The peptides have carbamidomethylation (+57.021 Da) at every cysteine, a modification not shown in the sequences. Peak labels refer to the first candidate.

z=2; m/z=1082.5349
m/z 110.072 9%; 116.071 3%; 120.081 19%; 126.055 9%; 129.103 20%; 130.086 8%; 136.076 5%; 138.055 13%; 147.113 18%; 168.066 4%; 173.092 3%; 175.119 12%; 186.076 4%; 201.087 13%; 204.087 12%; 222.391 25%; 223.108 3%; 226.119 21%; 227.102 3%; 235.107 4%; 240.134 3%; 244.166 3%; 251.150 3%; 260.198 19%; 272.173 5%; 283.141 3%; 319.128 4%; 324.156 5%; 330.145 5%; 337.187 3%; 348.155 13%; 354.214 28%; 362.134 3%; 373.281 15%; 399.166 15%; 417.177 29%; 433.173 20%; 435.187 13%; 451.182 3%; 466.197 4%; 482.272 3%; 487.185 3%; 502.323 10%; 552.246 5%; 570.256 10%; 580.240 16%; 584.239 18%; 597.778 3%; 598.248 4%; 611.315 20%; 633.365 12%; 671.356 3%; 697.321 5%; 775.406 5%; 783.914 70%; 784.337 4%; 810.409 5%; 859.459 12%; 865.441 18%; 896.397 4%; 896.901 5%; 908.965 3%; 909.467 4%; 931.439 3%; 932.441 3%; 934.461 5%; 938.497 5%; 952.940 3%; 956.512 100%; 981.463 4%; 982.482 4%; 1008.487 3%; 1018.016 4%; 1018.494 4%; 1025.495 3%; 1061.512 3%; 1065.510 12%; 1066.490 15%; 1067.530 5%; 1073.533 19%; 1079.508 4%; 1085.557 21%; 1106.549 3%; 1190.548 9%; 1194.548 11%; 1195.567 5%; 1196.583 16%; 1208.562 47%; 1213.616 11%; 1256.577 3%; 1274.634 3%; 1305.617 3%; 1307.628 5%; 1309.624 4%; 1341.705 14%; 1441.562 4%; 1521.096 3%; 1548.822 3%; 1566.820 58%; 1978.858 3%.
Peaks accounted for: [(147.11, "y1 +K"), (260.20, "y2 +L"), (373.28, "y3 +L"), (502.32, "y4 +E"), (633.37, "y5 +M"), (859.46, "y7 +PE"), (956.51, "y8 +P"), (1085.56, "y9 +E"), (1213.62, "y10 +Q"), (1341.71, "y11 +K"), (671.36, "y11 2+"), (1566.82, "y13 +PQ"), (783.91, "y13 2+"), (865.44, "y14 2+ +Y"), (908.97, "y15 2+ +S"), (1018.02, "y17 2+ +AF"), (201.09, "b2 +EA"), (348.16, "b3 +F"), (435.19, "b4 +S"), (598.25, "b5 +Y"), (1079.51, "b9"), (1208.56, "b10 +E"), (1305.62, "b11 +P"), (896.40, "b15 2+"), (952.94, "b16 2+ +L"), (129.10, "y1-H2O"), (130.09, "y1-NH3"), (938.50, "y8-H2O"), (1196.58, "y10-NH3"), (1548.82, "y13-H2O"), (775.41, "y13-NH3 2+"), (330.15, "b3-H2O"), (417.18, "b4-H2O"), (580.24, "b5-H2O"), (1061.51, "b9-H2O"), (1190.55, "b10-H2O"), (173.09, "a2"), (570.26, "a5"), (1073.53, "precursor-H2O 2+"), (226.12, "internal PQ"), (227.10, "internal EP"), (235.11, "internal FS"), (324.16, "internal EPP"), (354.21, "internal PQK"), (482.27, "internal PQKQ"), (487.19, "internal PEME"), (584.24, "internal PPEME"), (611.32, "internal PQKQE"), (697.32, "internal PPEMEL"), (120.08, "Imm-F"), (136.08, "Imm-Y"), (896.90, "b15 2+ 13C"), (909.47, "y15 2+ 13C")]
Best match: EAFSYPQKQEPPEMELLK
P(correct): 99%
Chemical formula: C98H150N22O31S; Backbone bonds with an ion: 15 of 17; Source protein: Trafficking protein particle complex subunit 8 (TRAPPC8, Q9Y2L5); Species: Homo sapiens; Observed mass: 2163.055 Da

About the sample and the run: Species: Homo sapiens. Recorded for this sample: material: bladder tissue; method: LC-MS/MS, Q Exactive HF. The sample was digested using trypsin. The spectra were recorded with HCD fragmentation.